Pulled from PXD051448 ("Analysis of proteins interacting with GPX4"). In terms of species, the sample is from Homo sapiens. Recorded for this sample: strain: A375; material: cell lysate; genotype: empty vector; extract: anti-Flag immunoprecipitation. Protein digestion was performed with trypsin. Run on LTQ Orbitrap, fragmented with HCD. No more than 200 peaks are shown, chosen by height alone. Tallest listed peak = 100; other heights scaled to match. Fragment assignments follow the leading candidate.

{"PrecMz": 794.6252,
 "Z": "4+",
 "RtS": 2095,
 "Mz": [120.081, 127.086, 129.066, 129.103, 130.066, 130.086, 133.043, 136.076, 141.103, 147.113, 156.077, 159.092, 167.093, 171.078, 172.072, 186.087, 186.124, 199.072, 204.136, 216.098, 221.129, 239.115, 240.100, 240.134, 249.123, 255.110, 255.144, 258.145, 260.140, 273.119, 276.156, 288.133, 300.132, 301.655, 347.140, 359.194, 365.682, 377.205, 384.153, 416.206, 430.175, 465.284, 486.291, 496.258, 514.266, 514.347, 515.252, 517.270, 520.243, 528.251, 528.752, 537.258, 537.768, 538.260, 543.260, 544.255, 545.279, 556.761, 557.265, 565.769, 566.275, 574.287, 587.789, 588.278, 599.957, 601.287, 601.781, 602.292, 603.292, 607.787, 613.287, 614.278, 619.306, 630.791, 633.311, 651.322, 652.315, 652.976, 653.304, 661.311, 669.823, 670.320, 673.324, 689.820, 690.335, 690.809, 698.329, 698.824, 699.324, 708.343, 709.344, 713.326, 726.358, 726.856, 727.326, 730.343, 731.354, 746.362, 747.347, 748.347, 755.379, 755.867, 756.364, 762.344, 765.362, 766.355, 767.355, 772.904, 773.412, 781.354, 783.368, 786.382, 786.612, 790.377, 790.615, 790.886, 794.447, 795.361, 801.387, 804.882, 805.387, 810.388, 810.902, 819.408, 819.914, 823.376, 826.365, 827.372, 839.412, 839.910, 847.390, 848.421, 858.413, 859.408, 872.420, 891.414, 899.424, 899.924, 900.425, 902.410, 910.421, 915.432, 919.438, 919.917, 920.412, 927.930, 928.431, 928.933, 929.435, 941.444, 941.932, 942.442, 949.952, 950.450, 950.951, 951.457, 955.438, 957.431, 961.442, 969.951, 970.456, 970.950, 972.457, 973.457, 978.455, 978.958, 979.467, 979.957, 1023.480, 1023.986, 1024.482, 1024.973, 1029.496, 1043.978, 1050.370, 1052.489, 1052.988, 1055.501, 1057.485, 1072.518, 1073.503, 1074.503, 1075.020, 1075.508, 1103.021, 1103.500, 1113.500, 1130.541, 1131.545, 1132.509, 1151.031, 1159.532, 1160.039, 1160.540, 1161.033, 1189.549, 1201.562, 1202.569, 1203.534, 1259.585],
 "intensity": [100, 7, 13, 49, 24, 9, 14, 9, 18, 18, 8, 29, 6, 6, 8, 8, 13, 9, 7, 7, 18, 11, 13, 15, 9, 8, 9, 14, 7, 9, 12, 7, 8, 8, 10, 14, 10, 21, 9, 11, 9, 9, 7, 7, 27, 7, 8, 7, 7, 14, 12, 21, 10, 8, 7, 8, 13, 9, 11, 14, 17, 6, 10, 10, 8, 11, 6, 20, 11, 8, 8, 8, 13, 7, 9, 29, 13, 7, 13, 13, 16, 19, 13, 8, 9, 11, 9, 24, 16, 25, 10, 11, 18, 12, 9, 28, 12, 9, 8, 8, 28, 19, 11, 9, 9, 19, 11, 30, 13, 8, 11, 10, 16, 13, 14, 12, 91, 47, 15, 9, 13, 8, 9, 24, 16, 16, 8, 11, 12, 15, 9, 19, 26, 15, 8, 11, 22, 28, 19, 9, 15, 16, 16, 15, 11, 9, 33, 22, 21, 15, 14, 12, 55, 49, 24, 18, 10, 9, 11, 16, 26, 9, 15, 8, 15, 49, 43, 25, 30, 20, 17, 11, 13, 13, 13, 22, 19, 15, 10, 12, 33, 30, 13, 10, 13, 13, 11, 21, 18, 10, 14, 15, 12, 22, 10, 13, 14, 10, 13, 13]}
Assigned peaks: 147.113 [y1], 276.156 [y2], 377.205 [y3], 514.266 [y4], 651.322 [y5], 765.362 [y6], 902.410 [y7], 1072.518 [y9], 1201.562 [y10], 601.287 [y10^2], 669.823 [y11^2], 726.358 [y12^2], 819.408 [y14^2], 899.424 [y15^2], 599.957 [y15^3], 949.952 [y16^2], 1023.480 [y17^2], 1159.532 [y20^2], 748.347 [y25^4], 186.124 [b1], 416.206 [b3], 602.292 [b4], 301.655 [b4^2], 730.343 [b5], 365.682 [b5^2], 858.413 [b6], 915.432 [b7], 1029.496 [b8], 1130.541 [b9], 565.769 [b9^2], 689.820 [b11^2], 919.438 [b15^2], 1052.489 [b17^2], 129.103 [y1-H2O], 130.086 [y1-NH3], 258.145 [y2-H2O], 130.066 [y2-NH3^2], 359.194 [y3-H2O], 496.258 [y4-H2O], 249.123 [y4-NH3^2], 633.311 [y5-H2O], 747.347 [y6-H2O], 1055.501 [y9-NH3], 528.251 [y9-NH3^2], 661.311 [y11-NH3^2], 810.902 [y14-NH3^2], 941.444 [y16-NH3^2], 1151.031 [y20-NH3^2], 713.326 [b5-NH3], 1113.500 [b9-NH3], 556.761 [b9-H2O^2], 1259.585 [b10-H2O], 630.791 [b10-NH3^2], 910.421 [b15-H2O^2], 978.958 [b16-H2O^2], 1043.978 [b17-NH3^2], 790.377 [parent-NH3^4], 172.072 [internal GN], 186.087 [internal QG], 216.098 [internal NT], 239.115 [internal HT], 255.110 [internal GNT-H2O], 260.140 [internal TW-CO], 273.119 [internal GNT], 288.133 [internal TW], 300.132 [internal QGN], 347.140 [internal C[Carbamidomethyl]SV], 544.255 [internal TWQQ], 120.081 [immonium F], 133.043 [immonium C(cam)], 159.092 [immonium W], 528.752 [y9-NH3^2 isotope], 557.265 [b9-H2O^2 isotope], 566.275 [b9^2 isotope], 603.292 [b4 isotope], 670.320 [y11^2 isotope], 726.856 [y12^2 isotope], 819.914 [y14^2 isotope], 899.924 [y15^2 isotope], 900.425 [y15^2 2nd isotope], 950.450 [y16^2 isotope], 950.951 [y16^2 2nd isotope], 951.457 [y16^2 3rd isotope], 979.467 [b16-H2O^2 isotope], 1023.986 [y17^2 isotope], 1024.482 [y17^2 2nd isotope], 1052.988 [b17^2 isotope], 1131.545 [b9 isotope], 1160.039 [y20^2 isotope], 1160.540 [y20^2 2nd isotope], 1161.033 [y20^2 3rd isotope], 1202.569 [y10 isotope]
Best hit: [Carbamidomethyl]-KETWQQGNTFTC[Carbamidomethyl]SVLHEGLHNHHTEK [favoured]; alternatively K[Carbamidomethyl]ETWQQGNTFTC[Carbamidomethyl]SVLHEGLHNHHTEK [outside chance]; alternatively KE[Carbamidomethyl]TWQQGNTFTC[Carbamidomethyl]SVLHEGLHNHHTEK [outside chance]
These differ only in where the modification sits.